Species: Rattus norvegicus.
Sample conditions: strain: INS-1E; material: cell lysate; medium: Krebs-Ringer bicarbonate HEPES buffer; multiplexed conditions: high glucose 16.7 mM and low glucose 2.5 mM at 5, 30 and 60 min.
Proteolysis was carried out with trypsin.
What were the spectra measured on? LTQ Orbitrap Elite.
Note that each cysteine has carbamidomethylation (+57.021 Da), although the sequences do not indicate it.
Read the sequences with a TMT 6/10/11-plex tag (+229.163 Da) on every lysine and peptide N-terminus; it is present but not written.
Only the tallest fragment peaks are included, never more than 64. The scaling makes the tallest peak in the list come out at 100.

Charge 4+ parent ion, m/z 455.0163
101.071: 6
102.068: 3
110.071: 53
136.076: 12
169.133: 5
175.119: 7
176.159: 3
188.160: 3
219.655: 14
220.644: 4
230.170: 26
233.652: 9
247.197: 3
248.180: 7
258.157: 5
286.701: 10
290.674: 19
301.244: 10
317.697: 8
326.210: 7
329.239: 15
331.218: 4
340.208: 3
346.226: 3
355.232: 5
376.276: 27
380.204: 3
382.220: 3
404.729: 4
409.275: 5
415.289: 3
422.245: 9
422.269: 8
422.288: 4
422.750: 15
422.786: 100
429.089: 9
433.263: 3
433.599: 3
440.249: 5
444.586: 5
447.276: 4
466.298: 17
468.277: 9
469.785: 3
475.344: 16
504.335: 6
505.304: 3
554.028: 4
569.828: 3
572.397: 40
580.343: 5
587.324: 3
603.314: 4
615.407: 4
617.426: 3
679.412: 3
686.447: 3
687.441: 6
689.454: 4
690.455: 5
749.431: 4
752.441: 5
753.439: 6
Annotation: 376.276 -> y1+, 475.344 -> y2+, 572.397 -> y3+, 286.701 -> y3++, 355.232 -> y4++, 469.785 -> y6++, 505.304 -> y7++, 569.828 -> y8++, 329.239 -> b1+, 466.298 -> b2+, 233.652 -> b2++, 580.343 -> b3+, 290.674 -> b3++, 679.412 -> b4+, 340.208 -> b4++, 404.729 -> b5++, 440.249 -> b6++, 301.244 -> a1+, 101.071 -> immonium Q, 110.071 -> immonium H, 230.170 -> intact tag
Suggested sequence: VHNVEATQHPVK
Match confidence: confident
Chemical formula: C75[13C]8H135N21[15N]2O22
Precursor mass error: -0.0 ppm
Bond coverage: 10 of 11
Neutral mass: 1816.036 Da
Residues the ladder does not order: T7-Q8